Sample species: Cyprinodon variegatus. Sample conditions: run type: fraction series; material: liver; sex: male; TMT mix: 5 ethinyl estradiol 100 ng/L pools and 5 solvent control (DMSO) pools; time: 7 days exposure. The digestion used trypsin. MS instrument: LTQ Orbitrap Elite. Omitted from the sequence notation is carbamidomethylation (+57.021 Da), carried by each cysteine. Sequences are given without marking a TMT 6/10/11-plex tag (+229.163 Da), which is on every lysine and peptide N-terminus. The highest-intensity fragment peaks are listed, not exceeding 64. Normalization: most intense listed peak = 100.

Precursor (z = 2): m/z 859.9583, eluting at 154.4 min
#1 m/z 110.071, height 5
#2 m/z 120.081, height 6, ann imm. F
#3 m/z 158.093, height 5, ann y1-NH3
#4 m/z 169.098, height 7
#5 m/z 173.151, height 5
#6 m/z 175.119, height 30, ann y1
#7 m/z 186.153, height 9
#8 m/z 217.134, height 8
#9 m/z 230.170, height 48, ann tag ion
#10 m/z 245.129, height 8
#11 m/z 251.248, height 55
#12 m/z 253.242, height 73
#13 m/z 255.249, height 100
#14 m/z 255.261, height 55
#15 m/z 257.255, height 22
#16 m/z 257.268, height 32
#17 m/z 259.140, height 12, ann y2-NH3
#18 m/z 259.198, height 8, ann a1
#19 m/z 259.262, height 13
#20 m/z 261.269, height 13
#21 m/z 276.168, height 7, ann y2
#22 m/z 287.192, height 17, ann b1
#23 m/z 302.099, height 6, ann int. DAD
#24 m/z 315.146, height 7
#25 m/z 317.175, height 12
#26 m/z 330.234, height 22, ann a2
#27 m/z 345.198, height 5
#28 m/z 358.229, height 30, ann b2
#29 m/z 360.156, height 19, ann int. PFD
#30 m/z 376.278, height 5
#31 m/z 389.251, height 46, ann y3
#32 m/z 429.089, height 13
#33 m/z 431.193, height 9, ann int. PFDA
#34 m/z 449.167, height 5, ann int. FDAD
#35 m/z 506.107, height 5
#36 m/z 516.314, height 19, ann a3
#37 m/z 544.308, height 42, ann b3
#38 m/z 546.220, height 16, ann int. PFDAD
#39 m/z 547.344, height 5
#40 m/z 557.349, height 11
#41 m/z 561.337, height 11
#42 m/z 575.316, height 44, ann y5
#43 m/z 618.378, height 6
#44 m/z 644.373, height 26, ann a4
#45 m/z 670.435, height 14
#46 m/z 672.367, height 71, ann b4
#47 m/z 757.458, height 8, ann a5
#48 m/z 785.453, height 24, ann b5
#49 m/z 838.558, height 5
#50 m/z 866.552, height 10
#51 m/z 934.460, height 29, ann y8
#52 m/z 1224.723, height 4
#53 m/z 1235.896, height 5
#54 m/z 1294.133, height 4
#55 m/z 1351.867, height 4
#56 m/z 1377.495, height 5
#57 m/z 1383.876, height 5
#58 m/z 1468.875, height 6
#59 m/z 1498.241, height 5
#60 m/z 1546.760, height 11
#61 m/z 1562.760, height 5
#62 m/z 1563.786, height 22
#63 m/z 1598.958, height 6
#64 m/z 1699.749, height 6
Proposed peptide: GAWQIPFDADLTR
Certainty: high, 99%
Molecular formula: C76[13C]4H120N19[15N]O22 | Calculated monoisotopic mass: 1717.8991 Da | Share of listed intensity explained: 48% | Backbone bonds with an ion: 9 of 12 | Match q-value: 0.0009 | Protein's organism: Cyprinodon variegatus